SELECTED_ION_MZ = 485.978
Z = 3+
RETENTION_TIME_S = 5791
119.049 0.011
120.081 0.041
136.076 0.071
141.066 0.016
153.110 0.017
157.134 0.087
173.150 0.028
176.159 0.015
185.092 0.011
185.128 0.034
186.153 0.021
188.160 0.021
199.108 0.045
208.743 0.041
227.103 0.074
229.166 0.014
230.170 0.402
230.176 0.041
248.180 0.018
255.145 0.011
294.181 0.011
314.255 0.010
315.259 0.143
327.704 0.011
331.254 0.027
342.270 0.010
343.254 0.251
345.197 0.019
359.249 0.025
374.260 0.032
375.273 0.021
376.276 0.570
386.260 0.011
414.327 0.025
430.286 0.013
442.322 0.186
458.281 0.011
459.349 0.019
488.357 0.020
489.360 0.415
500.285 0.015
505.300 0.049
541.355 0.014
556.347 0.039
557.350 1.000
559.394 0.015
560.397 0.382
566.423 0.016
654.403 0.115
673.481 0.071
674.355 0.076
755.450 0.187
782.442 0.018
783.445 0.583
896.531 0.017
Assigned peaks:
- y1 +K[TMT6plex], 376.276
- y2 +L, 489.360
- y3 +A, 560.397
- y4 +I, 673.481
- b1 +[TMT6plex]-I, 343.254
- b2 +V, 442.322
- b3 +D, 557.350
- b4 +P, 654.403
- b5 +E, 783.445
- b6 +I, 896.531
- y1-NH3, 359.249
- a1, 315.259
- a2, 414.327
- a5, 755.450
- internal-IA-CO, 157.134
- internal-IA, 185.128
- internal-PE-CO, 199.108
- internal-PE, 227.103
- intact tag, 230.170
Best match: [TMT6plex]-IVDPEIALK[TMT6plex]
Assignment confidence: secure
Lower-ranked matches: none found
PTMs: a TMT 6/10/11-plex tag on the N-terminus and a TMT 6/10/11-plex tag on K9
Calculated monoisotopic mass: 1454.9114 Da
Matched intensity: 85%
Backbone bonds with an ion: 8 of 8
Protein's organism: Homo sapiens
Order taken from the database: none

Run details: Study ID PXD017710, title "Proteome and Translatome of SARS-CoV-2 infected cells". The analysed material came from Homo sapiens. Experimental condition: run type: fraction series; material: cells; fraction: 4. Protein cleavage by trypsin. Tandem mass spectra were obtained on Q Exactive HF by means of HCD fragmentation.